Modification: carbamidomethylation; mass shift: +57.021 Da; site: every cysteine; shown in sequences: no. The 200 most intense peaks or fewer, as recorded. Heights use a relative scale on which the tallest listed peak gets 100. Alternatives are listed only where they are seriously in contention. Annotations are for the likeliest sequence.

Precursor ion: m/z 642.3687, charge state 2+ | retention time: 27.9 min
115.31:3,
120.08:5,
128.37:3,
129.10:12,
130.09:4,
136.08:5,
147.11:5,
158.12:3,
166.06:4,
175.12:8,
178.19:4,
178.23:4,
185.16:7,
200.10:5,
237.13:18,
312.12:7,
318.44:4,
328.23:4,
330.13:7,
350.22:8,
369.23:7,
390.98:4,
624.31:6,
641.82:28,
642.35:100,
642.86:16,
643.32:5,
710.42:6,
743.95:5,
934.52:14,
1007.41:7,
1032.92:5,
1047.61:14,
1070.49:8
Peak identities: y1 at 175.12; y6 at 710.42; y8 at 934.52; y9 at 1047.61; b2 at 237.13; b3 at 350.22
Top hit: VHISHLLAHTR
How sure: good
Modified residues: none; Elemental formula: C57H94N20O14; Matched intensity: 20%; From protein: Ephrin type-B receptor 3 (EPHB3, P54753); Location: 410-420; Species: Homo sapiens; Neutral mass: 1282.723 Da

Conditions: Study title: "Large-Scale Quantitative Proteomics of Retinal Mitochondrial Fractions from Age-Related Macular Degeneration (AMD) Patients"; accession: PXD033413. Sampled organism(s): Homo sapiens. The sample: material: retinal pigment epithelium, organelle-enriched fraction; clinical group: no AMD (Minnesota Grading System stage 1). Digestion enzyme: trypsin. Instrument: Orbitrap Fusion Lumos.